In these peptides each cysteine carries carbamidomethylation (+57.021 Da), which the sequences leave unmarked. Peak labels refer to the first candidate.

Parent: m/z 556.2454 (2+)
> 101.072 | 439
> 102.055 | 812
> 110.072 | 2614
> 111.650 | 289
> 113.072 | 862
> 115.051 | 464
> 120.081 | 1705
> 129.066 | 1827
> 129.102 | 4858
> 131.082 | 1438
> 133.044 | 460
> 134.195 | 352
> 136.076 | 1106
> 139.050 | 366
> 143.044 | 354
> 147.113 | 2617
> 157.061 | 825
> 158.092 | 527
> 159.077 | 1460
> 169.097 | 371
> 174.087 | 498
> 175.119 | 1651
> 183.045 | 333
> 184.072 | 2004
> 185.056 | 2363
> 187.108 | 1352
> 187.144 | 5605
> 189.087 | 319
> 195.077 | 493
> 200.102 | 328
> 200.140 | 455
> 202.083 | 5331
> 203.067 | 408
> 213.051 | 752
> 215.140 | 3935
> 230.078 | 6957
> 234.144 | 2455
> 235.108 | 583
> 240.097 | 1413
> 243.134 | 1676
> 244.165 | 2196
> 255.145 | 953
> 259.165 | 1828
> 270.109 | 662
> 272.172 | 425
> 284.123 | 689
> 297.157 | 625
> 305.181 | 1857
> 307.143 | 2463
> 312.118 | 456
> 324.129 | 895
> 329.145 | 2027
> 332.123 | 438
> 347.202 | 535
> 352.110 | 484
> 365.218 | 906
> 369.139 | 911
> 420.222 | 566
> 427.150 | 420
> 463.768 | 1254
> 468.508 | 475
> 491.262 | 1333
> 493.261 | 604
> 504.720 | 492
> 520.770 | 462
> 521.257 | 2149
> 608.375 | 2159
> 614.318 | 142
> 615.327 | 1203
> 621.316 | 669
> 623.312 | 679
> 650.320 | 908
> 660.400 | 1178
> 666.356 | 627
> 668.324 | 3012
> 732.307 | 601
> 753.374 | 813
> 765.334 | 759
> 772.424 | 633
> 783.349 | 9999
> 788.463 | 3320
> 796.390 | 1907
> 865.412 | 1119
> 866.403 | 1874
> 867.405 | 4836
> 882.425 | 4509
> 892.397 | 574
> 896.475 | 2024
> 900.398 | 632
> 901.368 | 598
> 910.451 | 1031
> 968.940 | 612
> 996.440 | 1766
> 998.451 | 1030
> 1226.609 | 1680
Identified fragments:
147.113 y1+
234.144 y2+
305.181 y3+
521.257 y5+
668.324 y6+
783.349 y7+
882.425 y8+
230.078 b2+
329.145 b3+
129.102 y1-H2O+
650.320 y6-H2O+
765.334 y7-H2O+
213.051 b2-NH3+
312.118 b3-NH3+
427.150 b4-NH3+
202.083 a2+
102.055 imm(E)
120.081 imm(F)
Rank 1: NDVDFSEASK, high, 90%
Theoretical neutral mass: 1110.4829 Da; Intensity explained: 37%; Bond coverage: 7 of 9; From protein: Uncharacterized protein, isoform A (Dmel\CG13337, A1Z9G7); Taxon: Drosophila melanogaster; Precursor neutral mass: 1110.476 Da; Order taken from the database: N1-D2, S6-E7

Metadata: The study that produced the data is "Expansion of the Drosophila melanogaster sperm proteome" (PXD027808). The sample comes from Drosophila melanogaster. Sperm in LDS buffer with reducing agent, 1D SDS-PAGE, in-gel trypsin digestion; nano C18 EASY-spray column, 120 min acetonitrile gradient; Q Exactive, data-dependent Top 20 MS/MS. Sample conditions: strain: w1118; material: sperm from seminal vesicles; time: 7 days old; medium: cornmeal medium. Protein digestion was performed with trypsin. Which instrument? Q Exactive.